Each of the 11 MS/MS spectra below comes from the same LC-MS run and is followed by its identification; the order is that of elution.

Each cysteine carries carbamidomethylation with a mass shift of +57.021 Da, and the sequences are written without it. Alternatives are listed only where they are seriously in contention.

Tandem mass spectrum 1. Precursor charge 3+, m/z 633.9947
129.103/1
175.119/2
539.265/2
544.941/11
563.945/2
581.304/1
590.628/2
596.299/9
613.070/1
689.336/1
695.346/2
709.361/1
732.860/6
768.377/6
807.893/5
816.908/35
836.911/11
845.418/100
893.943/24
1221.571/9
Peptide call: LPGPASRPEGTQQYKDR
Estimated probability: 0.99
Not ruled out: n/a
Error: +1.3 ppm; Order taken from the database: P8-Q12, Y14-D16
Explained peaks: 175.119 -> y1 | 544.941 -> y14³⁺ | 563.945 -> y15³⁺ | 581.304 -> y4 | 596.299 -> b12²⁺ | 689.336 -> y11²⁺ | 709.361 -> y5 | 732.860 -> y12²⁺ | 768.377 -> y13²⁺ | 807.893 -> y14-H2O²⁺ | 816.908 -> y14²⁺ | 836.911 -> y15-NH3²⁺ | 845.418 -> y15²⁺ | 893.943 -> y16²⁺ | 1221.571 -> y10

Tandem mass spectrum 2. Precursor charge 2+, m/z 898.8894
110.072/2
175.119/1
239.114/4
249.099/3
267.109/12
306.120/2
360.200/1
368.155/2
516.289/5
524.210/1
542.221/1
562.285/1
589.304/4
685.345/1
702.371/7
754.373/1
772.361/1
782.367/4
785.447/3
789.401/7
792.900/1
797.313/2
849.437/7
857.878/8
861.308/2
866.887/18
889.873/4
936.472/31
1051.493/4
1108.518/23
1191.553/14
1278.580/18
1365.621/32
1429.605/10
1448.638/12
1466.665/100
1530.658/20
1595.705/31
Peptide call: HETSSM[Oxidation]GDFSWGVANR
Estimated probability: 0.99
Not ruled out: n/a
Error: +3.3 ppm; Order taken from the database: H1-E2, G12-V13, A14-N15
Explained peaks: 110.072 -> H immonium | 175.119 -> y1 | 239.114 -> a2 | 249.099 -> b2-H2O | 267.109 -> b2 | 360.200 -> y3 | 368.155 -> b3 | 516.289 -> y5 | 524.210 -> b5-H2O | 542.221 -> b5 | 685.345 -> y6-NH3 | 702.371 -> y6 | 772.361 -> y7-NH3 | 789.401 -> y7 | 861.308 -> b8 | 866.887 -> precursor-CH4SO²⁺ | 889.873 -> precursor-H2O²⁺ | 936.472 -> y8 | 1051.493 -> y9 | 1108.518 -> y10 | 1191.553 -> y11-CH4SO | 1278.580 -> y12-CH4SO | 1365.621 -> y13-CH4SO | 1429.605 -> y13 | 1466.665 -> y14-CH4SO | 1530.658 -> y14 | 1595.705 -> y15-CH4SO

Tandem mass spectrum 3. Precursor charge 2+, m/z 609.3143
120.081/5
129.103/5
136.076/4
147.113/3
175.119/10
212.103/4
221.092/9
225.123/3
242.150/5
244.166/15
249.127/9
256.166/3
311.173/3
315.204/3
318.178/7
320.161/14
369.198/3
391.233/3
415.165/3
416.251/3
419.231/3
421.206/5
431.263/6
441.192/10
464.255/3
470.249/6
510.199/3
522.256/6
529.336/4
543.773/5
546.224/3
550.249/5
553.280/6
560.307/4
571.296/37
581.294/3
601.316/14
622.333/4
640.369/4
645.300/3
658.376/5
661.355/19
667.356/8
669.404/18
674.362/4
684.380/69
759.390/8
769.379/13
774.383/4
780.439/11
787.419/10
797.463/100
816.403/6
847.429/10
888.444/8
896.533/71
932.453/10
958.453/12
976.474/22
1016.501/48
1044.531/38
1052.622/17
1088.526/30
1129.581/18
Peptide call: LQEWTELNGK
Estimated probability: 0.90
Not ruled out: n/a
Error: +4.3 ppm; Order taken from the database: L1-Q2, N8-G9
Explained peaks: 129.103 -> y1-H2O | 147.113 -> y1 | 225.123 -> b2-NH3 | 242.150 -> b2 | 318.178 -> y3 | 431.263 -> y4 | 543.773 -> y9-H2O²⁺ | 560.307 -> y5 | 661.355 -> y6 | 847.429 -> y7 | 976.474 -> y8

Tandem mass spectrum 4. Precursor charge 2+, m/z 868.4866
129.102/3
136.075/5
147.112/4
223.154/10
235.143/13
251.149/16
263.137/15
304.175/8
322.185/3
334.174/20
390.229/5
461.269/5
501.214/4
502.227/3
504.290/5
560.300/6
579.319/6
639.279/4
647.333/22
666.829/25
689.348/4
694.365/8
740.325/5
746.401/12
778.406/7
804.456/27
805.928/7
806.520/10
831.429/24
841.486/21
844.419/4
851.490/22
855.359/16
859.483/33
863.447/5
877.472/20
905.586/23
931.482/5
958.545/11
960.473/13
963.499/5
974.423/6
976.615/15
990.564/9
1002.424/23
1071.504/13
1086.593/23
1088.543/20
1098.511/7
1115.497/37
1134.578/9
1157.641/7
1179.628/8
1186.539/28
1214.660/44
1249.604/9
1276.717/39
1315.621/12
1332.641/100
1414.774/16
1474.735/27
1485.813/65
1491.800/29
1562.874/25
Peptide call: HLASLGAGAVLVSGNELK
Estimated probability: 0.99
Not ruled out: n/a
Error: -2.4 ppm; Order taken from the database: H1-L2, S4-L5, G8-A9, G14-L17
Explained peaks: 129.102 -> y1-H2O | 147.112 -> y1 | 223.154 -> a2 | 251.149 -> b2 | 304.175 -> b3-H2O | 322.185 -> b3 | 504.290 -> b5-H2O | 560.300 -> y5 | 579.319 -> b6 | 647.333 -> y6 | 746.401 -> y7 | 778.406 -> b9 | 841.486 -> y8-H2O | 859.483 -> y8 | 877.472 -> b10 | 958.545 -> y9 | 990.564 -> b11 | 1086.593 -> y11 | 1157.641 -> y12 | 1214.660 -> y13 | 1414.774 -> y15 | 1485.813 -> y16

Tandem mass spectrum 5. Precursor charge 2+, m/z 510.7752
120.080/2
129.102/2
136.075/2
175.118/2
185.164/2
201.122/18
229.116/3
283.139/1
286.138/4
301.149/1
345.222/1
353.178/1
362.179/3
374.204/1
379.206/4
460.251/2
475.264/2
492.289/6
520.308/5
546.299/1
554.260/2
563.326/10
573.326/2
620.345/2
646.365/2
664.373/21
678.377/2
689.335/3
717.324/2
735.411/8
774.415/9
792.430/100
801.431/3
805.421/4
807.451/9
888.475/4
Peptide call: DIGATALGFR
Estimated probability: 0.99
Not ruled out: n/a
Error: -4.1 ppm; Order taken from the database: D1-I2, G8-F9
Explained peaks: 120.080 -> F immonium | 175.118 -> y1 | 201.122 -> a2 | 229.116 -> b2 | 286.138 -> b3 | 301.149 -> int GATA | 362.179 -> y3-NH3 | 379.206 -> y3 | 475.264 -> y4-NH3 | 492.289 -> y4 | 546.299 -> y5-NH3 | 563.326 -> y5 | 646.365 -> y6-H2O | 664.373 -> y6 | 735.411 -> y7 | 774.415 -> y8-H2O | 792.430 -> y8

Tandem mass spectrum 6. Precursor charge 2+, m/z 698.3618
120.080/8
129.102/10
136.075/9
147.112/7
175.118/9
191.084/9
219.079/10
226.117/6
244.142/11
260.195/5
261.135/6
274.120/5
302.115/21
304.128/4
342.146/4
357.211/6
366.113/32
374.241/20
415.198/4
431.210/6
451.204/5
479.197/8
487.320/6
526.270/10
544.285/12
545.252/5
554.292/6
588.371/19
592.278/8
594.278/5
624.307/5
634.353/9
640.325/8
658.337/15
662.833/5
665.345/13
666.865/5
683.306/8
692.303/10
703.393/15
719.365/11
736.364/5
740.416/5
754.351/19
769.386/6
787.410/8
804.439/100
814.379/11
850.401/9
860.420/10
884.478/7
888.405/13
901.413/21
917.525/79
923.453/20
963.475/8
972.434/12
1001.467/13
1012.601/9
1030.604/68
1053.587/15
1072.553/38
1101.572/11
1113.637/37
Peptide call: M[Oxidation]AM[Oxidation]LLTDTINIK
Estimated probability: 0.99
Not ruled out: n/a
Error: -4.2 ppm; Order taken from the database: M1-A2
Explained peaks: 129.102 -> y1-H2O | 147.112 -> y1 | 191.084 -> a2 | 219.079 -> b2 | 260.195 -> y2 | 302.115 -> b3-CH4SO | 357.211 -> y3-NH3 | 366.113 -> b3 | 374.241 -> y3 | 415.198 -> b4-CH4SO | 431.210 -> int LTDT | 451.204 -> a4 | 479.197 -> b4 | 487.320 -> y4 | 588.371 -> y5 | 592.278 -> b5 | 703.393 -> y6 | 787.410 -> y7-NH3 | 804.439 -> y7 | 917.525 -> y8 | 1012.601 -> y9-H2O | 1030.604 -> y9

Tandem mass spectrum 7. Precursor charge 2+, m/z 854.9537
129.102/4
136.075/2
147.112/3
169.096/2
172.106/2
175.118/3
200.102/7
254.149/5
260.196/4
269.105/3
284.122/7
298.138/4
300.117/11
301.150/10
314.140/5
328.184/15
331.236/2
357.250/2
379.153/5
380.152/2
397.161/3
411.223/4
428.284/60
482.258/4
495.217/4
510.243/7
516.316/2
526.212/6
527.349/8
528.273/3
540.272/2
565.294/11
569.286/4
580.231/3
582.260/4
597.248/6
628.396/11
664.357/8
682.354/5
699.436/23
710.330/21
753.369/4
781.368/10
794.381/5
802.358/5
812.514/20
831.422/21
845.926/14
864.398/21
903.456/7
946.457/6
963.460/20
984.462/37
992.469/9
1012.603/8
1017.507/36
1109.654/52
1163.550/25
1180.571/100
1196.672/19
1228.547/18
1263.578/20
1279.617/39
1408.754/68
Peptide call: QATPDSPEALATVPALK
Estimated probability: 0.99
Not ruled out: n/a
Error: -6.7 ppm; Order taken from the database: Q1-A2, P4-D5, E8-A9
Explained peaks: 129.102 -> y1-H2O | 147.112 -> y1 | 172.106 -> a2 | 200.102 -> b2 | 260.196 -> y2 | 284.122 -> b3-NH3 | 298.138 -> int PEA | 300.117 -> int PDS | 301.150 -> b3 | 331.236 -> y3 | 411.223 -> int PEAL | 428.284 -> y4 | 482.258 -> int PEALA | 495.217 -> b5-H2O | 526.212 -> int PDSPE | 527.349 -> y5 | 582.260 -> b6-H2O | 597.248 -> int PDSPEA | 628.396 -> y6 | 699.436 -> y7 | 812.514 -> y8 | 992.469 -> b10-H2O | 1012.603 -> y10 | 1109.654 -> y11 | 1196.672 -> y12 | 1408.754 -> y14

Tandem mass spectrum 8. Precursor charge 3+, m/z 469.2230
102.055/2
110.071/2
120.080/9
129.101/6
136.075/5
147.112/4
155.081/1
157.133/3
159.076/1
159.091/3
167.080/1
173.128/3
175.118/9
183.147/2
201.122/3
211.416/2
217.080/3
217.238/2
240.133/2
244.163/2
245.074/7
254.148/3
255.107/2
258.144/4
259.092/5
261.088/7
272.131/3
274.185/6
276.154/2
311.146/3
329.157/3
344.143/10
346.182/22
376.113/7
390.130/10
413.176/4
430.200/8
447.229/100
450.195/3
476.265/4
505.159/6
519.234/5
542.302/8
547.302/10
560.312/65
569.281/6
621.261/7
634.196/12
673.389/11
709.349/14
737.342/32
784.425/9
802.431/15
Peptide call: VDEMEELLTGNR
Estimated probability: 0.99
Not ruled out: n/a
Error: -5.9 ppm; Order taken from the database: V1-E3, M4-E5, G10-N11
Explained peaks: 102.055 -> E immonium | 159.076 -> int TG | 175.118 -> y1 | 217.080 -> int DE-CO | 245.074 -> int DE | 259.092 -> int EE | 261.088 -> int EM | 272.131 -> y2-NH3 | 329.157 -> y3-NH3 | 344.143 -> b3 | 346.182 -> y3 | 376.113 -> int DEM | 390.130 -> int EME | 430.200 -> y4-NH3 | 447.229 -> y4 | 505.159 -> int DEME | 542.302 -> y5-H2O | 560.312 -> y5 | 673.389 -> y6 | 784.425 -> y7-H2O | 802.431 -> y7

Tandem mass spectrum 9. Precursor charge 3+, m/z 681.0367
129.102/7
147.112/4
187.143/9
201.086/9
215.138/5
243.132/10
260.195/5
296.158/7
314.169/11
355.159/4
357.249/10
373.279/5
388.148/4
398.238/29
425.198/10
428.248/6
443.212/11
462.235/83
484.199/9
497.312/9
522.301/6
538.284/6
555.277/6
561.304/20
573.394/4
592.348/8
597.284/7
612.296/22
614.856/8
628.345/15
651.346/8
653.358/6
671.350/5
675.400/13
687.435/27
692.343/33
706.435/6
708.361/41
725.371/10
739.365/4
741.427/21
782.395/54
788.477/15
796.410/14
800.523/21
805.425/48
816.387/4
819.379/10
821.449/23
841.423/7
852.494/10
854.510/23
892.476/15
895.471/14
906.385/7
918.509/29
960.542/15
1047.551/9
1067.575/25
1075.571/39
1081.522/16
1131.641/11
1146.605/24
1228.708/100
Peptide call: AVKPGEAELADCLNSIIIK
Estimated probability: 0.99
Not ruled out: n/a
Error: -2.1 ppm; Order taken from the database: A1-A7, S15-I16
Explained peaks: 129.102 -> y1-H2O | 147.112 -> y1 | 187.143 -> y3²⁺ | 260.195 -> y2 | 296.158 -> int AEL-H2O | 314.169 -> int AEL | 355.159 -> int PGEA | 373.279 -> y3 | 428.248 -> int LNSI | 443.212 -> int EAEL | 484.199 -> int PGEAE | 538.284 -> y9²⁺ | 573.394 -> y5 | 597.284 -> int PGEAEL | 612.296 -> b12-H2O²⁺ | 653.358 -> b7 | 687.435 -> y6 | 782.395 -> b8 | 800.523 -> y7 | 895.471 -> b9 | 960.542 -> y8 | 1075.571 -> y9 | 1146.605 -> y10

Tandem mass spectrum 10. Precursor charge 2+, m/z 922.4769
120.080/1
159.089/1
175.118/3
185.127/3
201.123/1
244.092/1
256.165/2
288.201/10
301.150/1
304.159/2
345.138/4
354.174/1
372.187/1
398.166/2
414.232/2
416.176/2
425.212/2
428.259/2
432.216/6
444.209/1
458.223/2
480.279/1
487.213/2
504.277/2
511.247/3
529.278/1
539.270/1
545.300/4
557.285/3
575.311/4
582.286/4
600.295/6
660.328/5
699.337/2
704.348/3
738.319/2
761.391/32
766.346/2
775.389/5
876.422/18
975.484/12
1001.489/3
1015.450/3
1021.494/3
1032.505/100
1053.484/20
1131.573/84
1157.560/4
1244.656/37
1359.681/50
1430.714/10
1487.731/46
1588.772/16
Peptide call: IAATGADIVGVDWATDLR
Estimated probability: 0.99
Not ruled out: n/a
Error: -4.5 ppm; Order taken from the database: I1-A2, T15-D16
Explained peaks: 159.089 -> W immonium | 175.118 -> y1 | 185.127 -> b2 | 244.092 -> int GAD | 256.165 -> b3 | 288.201 -> y2 | 301.150 -> int AATG | 345.138 -> int TGAD | 414.232 -> b5 | 504.277 -> y4 | 557.285 -> y10-H2O²⁺ | 575.311 -> y5 | 582.286 -> b7-H2O | 600.295 -> b7 | 761.391 -> y6 | 876.422 -> y7 | 975.484 -> y8 | 1032.505 -> y9 | 1131.573 -> y10 | 1244.656 -> y11 | 1359.681 -> y12 | 1430.714 -> y13 | 1487.731 -> y14

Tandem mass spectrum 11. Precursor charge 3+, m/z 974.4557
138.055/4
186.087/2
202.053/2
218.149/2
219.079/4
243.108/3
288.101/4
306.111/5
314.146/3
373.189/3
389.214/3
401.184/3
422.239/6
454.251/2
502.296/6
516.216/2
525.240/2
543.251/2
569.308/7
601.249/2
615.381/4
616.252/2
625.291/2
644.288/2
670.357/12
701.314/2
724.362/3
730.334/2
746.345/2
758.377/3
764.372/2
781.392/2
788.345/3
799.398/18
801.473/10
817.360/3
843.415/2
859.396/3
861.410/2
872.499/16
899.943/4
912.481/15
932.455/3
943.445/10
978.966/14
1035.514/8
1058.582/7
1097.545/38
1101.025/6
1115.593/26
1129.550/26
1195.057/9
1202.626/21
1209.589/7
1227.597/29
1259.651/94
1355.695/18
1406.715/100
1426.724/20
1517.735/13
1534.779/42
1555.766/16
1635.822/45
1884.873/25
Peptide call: AM[Oxidation]SLNMGMLASNEEAKEWIETFGFAK
Estimated probability: 0.99
Not ruled out: n/a
Error: +0.3 ppm; Order taken from the database: A1-M2, L4-N5, N12-E13, E17-W18, G23-F24, A25-K26
Explained peaks: 218.149 -> y2 | 219.079 -> b2 | 288.101 -> b3-H2O | 306.111 -> b3 | 373.189 -> int GMLA | 401.184 -> b4-H2O | 422.239 -> y4 | 516.216 -> b5-NH3 | 569.308 -> y5 | 670.357 -> y6 | 781.392 -> y7-H2O | 788.345 -> b8-CH4SO | 799.398 -> y7 | 899.943 -> y15²⁺ | 912.481 -> y8 | 943.445 -> y16²⁺ | 978.966 -> y17²⁺ | 1035.514 -> y18²⁺ | 1101.025 -> y19²⁺ | 1129.550 -> y20²⁺ | 1195.057 -> y21²⁺ | 1209.589 -> y10-H2O | 1227.597 -> y10 | 1355.695 -> y11 | 1426.724 -> y12 | 1555.766 -> y13
Likely interfering peptide: NAGATQFGSGWAWLLVDR/2 at m/z 974.99, with 186.087 -> b2 | 243.108 -> b3 | 314.146 -> b4 | 389.214 -> y3 | 502.296 -> y4 | 543.251 -> b6 | 615.381 -> y5 | 872.499 -> y7 | 1058.582 -> y8 | 1115.593 -> y9 | 1202.626 -> y10 | 1259.651 -> y11 | 1406.715 -> y12 | 1534.779 -> y13 | 1635.822 -> y14

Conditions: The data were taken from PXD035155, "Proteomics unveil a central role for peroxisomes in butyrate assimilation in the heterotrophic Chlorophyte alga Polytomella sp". Sample organism: Polytomella sp. SAG 198.80. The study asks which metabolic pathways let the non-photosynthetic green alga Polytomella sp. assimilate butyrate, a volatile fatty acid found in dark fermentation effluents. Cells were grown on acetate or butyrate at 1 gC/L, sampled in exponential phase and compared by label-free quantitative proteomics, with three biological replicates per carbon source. The sample: strain: SAG 198.80; material: cells; medium: HAP medium with acetate (1 gC/L); time: exponential growth phase. Digestion of the proteins employed trypsin. The measurements were made on Q Exactive HF.